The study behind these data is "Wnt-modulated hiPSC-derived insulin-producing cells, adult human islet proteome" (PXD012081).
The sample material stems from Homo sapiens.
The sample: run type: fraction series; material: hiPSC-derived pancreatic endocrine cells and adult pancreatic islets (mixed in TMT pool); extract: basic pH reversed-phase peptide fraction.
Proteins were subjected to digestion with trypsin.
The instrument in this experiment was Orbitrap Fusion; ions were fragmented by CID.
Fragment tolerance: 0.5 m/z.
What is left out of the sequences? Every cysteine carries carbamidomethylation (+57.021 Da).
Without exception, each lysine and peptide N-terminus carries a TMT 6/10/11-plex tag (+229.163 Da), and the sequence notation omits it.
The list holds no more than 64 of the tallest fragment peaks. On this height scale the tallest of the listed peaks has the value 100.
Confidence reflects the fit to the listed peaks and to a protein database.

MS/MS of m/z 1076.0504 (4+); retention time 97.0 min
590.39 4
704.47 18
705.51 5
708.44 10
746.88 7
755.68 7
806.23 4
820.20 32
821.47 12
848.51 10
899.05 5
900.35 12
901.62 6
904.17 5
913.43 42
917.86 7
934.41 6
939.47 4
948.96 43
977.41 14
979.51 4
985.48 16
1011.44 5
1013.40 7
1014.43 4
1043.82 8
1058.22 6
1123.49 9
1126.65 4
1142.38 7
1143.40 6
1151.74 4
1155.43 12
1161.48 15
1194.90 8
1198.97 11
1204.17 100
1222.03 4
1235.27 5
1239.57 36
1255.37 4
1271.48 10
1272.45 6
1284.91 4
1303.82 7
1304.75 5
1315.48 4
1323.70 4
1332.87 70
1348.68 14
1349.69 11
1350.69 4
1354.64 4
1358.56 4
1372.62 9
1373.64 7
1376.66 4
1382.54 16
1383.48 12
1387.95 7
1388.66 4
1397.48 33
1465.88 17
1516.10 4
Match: SSSVNPVLEETHEGEAPGCEEQKPTSEILSTSGK - 99%
Modified residues: only the fixed ones
Chemical formula: C173[13C]12H301N44[15N]3O67S
Mass error: +2.3 ppm
Intensity explained: 42%
Backbone bonds with an ion: 15 of 33
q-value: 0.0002
From protein: Thiamine transporter 2 (SLC19A3, Q9BZV2)
Taxon: Homo sapiens
Measured neutral mass: 4300.172 Da
Order not fixed by the main ion series: S1-V4, P6-V7, H12-E13, A16-P17, C19-K23, P24-E27, S30-K34
Marked peaks:
590.39 4 b(4)
704.47 18 b(5)
705.51 5 b(5) M+1
708.44 10 y(5)
746.88 7 ?
755.68 7 ?
806.23 4 ?
820.20 32 b(13)++
821.47 12 y(6)
848.51 10 b(14)++
899.05 5 ?
900.35 12 b(7)
901.62 6 ?
904.17 5 ?
913.43 42 b(15)++
917.86 7 ?
934.41 6 y(7)
939.47 4 ?
948.96 43 ?
977.41 14 y(23)+++
979.51 4 ?
985.48 16 a(8) or b(23)+++
1011.44 5 ?
1013.40 7 b(8)
1014.43 4 b(8) M+1
1043.82 8 ?
1058.22 6 ?
1123.49 9 b(27)+++
1126.65 4 y(16)++
1142.38 7 ?
1143.40 6 ?
1151.74 4 ?
1155.43 12 y(17)++
1161.48 15 ?
1194.90 8 ?
1198.97 11 b(29)+++
1204.17 100 ?
1222.03 4 ?
1235.27 5 ?
1239.57 36 y(19)++
1255.37 4 ?
1271.48 10 b(10)
1272.45 6 b(10) M+1
1284.91 4 ?
1303.82 7 y(20)++
1304.75 5 ?
1315.48 4 ?
1323.70 4 ?
1332.87 70 ?
1348.68 14 y(11)
1349.69 11 y(11) M+1
1350.69 4 ?
1354.64 4 b(11)-H2O
1358.56 4 ?
1372.62 9 b(11)
1373.64 7 b(11) M+1
1376.66 4 ?
1382.54 16 ?
1383.48 12 ?
1387.95 7 ?
1388.66 4 ?
1397.48 33 ?
1465.88 17 ?
1516.10 4 ?